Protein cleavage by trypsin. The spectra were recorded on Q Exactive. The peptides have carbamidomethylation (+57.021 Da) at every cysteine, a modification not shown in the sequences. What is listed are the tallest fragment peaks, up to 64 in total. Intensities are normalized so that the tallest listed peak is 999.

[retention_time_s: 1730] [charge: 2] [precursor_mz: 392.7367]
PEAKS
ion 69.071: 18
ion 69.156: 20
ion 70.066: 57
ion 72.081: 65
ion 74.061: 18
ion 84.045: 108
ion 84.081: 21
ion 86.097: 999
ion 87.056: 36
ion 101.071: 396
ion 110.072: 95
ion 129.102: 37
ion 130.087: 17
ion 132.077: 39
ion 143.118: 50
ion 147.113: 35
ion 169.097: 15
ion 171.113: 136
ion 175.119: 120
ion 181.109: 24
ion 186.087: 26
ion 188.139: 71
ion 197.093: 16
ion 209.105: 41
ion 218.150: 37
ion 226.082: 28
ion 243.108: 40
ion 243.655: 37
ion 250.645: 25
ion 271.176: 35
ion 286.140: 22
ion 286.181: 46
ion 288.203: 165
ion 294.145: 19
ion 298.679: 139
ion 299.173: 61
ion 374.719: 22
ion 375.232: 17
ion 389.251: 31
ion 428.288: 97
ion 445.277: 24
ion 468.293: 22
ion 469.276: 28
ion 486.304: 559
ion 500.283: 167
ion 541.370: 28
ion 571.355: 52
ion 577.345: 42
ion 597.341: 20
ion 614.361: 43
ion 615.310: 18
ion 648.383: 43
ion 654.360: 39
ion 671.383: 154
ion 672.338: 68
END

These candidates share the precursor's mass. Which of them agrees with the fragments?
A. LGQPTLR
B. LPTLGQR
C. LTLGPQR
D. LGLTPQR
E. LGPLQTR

Result: A, LGQPTLR. b and y ions matched to peaks: 9 for A, 2 for B, 2 for C, 4 for D and 4 for E.

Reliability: very high, 99%
Peak identities: 175.119 y1; 288.203 y2; 389.251 y3; 486.304 y4; 243.655 y4++; 614.361 y5; 671.383 y6; 171.113 b2; 299.173 b3; 468.293 y4-H2O; 469.276 y4-NH3; 597.341 y5-NH3; 298.679 y5-H2O++; 654.360 y6-NH3; 143.118 a2; 271.176 a3; 186.087 internal GQ; 70.066 imm(P); 74.061 imm(T); 84.045 imm(Q-NH3); 86.097 imm(L/I); 101.071 imm(Q)